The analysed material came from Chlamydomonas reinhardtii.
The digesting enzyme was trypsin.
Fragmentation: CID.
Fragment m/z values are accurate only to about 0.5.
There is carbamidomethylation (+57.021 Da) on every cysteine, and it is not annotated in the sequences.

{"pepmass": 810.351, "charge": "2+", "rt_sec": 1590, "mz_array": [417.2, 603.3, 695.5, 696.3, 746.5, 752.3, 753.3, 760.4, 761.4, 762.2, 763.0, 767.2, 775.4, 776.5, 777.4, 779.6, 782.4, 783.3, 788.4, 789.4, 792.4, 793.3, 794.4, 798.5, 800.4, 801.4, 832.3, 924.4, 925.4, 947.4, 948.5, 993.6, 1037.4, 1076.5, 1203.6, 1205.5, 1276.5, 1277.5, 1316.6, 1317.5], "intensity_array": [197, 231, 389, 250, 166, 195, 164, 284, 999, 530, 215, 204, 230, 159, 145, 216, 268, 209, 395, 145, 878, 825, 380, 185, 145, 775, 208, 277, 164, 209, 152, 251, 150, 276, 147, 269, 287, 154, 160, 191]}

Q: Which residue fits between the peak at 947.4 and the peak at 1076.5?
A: For a gap of 129.1, the match is glutamate (E), with residue mass 129.0.

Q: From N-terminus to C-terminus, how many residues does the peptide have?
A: Length: 17 residues.

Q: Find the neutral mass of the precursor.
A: 1618.687 Da, i.e. (m/z − 1.00728) × 2.

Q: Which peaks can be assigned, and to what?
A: 417.2: y5; 603.3: y7 +GE; 775.4: y9 +GD; 832.3: y10 +G; 947.4: y11 +D; 1076.5: y12 +E; 1205.5: y13 +E; 1276.5: y14 +A; 695.5: y15++ +I; 788.4: b7; 1203.6: b12; 1317.5: b14 +GG; 760.4: a7; 801.4: parent-H2O++; 789.4: b7 isotope; 948.5: y11 isotope; 1277.5: y14 isotope

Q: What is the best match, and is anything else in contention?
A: MVIAEEDGGDGEGGAGR
Certainty: very high, 99%

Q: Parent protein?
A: Uncharacterized protein (CHLRE_19g751197v5, A0A2K3CNG0), residues 1353 to 1369.

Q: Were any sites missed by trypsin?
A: Count: 0.

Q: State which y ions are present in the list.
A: y5, y7, y9, y10, y11, y12, y13, y14 and y15.